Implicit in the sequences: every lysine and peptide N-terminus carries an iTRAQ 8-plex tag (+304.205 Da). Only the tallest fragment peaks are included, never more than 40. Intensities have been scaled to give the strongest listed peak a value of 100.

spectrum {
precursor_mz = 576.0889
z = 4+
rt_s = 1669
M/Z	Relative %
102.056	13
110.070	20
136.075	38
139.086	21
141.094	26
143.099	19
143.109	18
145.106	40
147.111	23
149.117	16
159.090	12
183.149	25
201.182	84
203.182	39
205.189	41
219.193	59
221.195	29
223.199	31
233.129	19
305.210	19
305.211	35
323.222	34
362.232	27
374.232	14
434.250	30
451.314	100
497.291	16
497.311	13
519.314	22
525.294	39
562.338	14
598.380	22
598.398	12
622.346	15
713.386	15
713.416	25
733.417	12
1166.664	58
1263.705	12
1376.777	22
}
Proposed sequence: EGNKEPILVDFK
Match probability: 90%
Modifications: only the fixed ones | Calculated monoisotopic mass: 2300.3508 Da | Share of listed intensity explained: 27% | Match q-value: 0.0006 | Order not shown by the fragments: G2-K4, L8-V9
Fragment ions:
mz,ion
451.314,y1
1166.664,b5
434.250,b1
713.416,y3
519.314,b4++
598.380,y2
1376.777,b7
305.210,intact tag
1263.705,b6

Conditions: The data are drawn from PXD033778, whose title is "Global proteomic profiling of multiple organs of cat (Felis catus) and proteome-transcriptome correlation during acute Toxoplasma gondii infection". The analysed material came from Felis catus. Recorded for this sample: time: 7 days post-infection. Protein digestion was performed with trypsin. The measurements were made on TripleTOF 5600.